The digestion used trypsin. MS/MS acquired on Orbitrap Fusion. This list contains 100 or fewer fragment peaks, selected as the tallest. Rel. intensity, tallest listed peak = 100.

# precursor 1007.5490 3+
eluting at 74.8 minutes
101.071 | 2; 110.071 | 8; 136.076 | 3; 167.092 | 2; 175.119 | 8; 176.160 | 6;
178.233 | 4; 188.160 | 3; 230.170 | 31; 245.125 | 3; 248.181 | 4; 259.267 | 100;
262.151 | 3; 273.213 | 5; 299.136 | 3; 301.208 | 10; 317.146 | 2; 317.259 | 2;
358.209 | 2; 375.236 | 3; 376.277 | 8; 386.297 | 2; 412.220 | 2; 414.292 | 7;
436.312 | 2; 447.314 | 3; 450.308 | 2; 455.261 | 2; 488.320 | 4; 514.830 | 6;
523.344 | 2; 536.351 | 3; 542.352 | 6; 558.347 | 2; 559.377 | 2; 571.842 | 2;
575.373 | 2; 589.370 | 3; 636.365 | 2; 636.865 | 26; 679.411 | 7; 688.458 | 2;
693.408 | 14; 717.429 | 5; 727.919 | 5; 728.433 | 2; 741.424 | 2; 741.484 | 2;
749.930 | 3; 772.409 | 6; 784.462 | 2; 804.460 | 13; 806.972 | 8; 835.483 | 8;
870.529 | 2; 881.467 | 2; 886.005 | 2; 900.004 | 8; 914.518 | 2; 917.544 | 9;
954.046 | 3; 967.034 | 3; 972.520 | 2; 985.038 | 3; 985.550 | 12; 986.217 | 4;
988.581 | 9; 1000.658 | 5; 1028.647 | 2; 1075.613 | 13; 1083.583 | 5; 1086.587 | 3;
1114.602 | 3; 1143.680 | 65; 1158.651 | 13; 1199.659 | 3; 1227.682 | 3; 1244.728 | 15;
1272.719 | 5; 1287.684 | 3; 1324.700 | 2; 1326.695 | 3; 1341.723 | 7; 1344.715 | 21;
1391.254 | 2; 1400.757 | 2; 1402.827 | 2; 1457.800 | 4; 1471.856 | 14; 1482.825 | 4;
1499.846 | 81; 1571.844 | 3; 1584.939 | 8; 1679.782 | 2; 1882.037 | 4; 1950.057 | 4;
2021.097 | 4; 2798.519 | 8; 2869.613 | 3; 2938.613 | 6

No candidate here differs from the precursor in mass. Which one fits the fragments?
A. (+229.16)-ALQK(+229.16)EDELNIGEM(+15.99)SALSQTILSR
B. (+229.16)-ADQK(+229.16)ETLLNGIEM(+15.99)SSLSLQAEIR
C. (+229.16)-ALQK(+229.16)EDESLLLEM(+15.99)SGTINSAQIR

A = (+229.16)-ALQK(+229.16)EDELNIGEM(+15.99)SALSQTILSR.

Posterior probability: 0.99
Annotation: 1499.846 b_9 | 1143.680 b_6 | 230.170 tag ion | 636.865 b_7^2 | 1344.715 y_13-CH4SO | 1244.728 a_7 | 1471.856 a_9 | 693.408 b_8^2 | 1075.613 y_10 | 804.460 y_7 | 1158.651 y_11-CH4SO | 301.208 b_1 | 988.581 y_9 | 917.544 y_8 | 175.119 y_1 | 806.972 b_10^2 | 900.004 b_12^2 | 835.483 b_11^2 | 414.292 b_2 | 514.830 b_5^2 | 542.352 b_3 | 273.213 a_1 | 717.429 y_6 | 1272.719 b_7 | 1000.658 a_5 | 986.217 precursor-CH4SO^3 | 1882.037 b_13-CH4SO | 1457.800 y_14-CH4SO | 1482.825 b_9-NH3 | 488.320 y_4 | 375.236 y_3 | 1571.844 y_15-CH4SO | 245.125 y_2-NH3 | 589.370 y_5 | 299.136 SQT-H2O internal | 262.151 y_2 | 450.308 b_4^2 | 741.424 b_9-H2O^2 | 358.209 y_3-NH3 | 386.297 a_2 | 317.146 SQT internal | 101.071 Q immonium | 1028.647 b_5